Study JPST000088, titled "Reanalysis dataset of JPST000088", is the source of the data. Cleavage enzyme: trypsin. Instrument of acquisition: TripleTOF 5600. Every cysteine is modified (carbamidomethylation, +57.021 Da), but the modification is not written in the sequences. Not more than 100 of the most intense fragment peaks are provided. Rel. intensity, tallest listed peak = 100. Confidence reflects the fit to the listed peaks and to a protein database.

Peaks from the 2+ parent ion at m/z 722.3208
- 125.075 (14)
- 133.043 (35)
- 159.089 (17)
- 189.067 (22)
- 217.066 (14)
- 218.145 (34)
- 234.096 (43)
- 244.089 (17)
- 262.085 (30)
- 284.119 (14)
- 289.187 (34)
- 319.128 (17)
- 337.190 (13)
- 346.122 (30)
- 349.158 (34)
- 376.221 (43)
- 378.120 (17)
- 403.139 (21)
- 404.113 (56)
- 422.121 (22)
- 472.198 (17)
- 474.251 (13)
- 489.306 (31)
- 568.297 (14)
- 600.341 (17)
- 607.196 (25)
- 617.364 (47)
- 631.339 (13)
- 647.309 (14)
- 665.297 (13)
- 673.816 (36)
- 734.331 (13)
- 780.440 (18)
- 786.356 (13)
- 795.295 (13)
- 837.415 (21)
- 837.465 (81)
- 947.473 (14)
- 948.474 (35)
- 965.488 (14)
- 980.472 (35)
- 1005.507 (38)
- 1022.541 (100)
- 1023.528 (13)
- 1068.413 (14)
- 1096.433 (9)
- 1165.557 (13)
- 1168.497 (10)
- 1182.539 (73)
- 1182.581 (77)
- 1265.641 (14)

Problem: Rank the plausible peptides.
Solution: CTCGQGYQLSAAK, probability 99%

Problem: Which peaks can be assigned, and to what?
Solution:
133.043	a1
262.085	b2
289.187	y3
376.221	y4
403.139	internal CGQG
404.113	b3-H2O
422.121	b3
474.251	y9-H2O(2+)
489.306	y5
600.341	y6-NH3
607.196	b5
617.364	y6
780.440	y7
948.474	y9-NH3
965.488	y9
1005.507	y10-NH3
1022.541	y10
1068.413	b9
1182.539	y11

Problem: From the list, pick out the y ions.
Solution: y3, y4, y5, y6, y7, y9, y10 and y11.

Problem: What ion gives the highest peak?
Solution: m/z 1022.541, ion y10, the last 10 residues (GQGYQLSAAK), charge 1+.

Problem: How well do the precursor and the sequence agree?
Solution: The theoretical value, m/z 722.3214, yields a relative error of -0.8 ppm.

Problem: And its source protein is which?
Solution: Latent-transforming growth factor beta-binding protein 1 (LTBP1, Q14766), residues 1103 to 1115.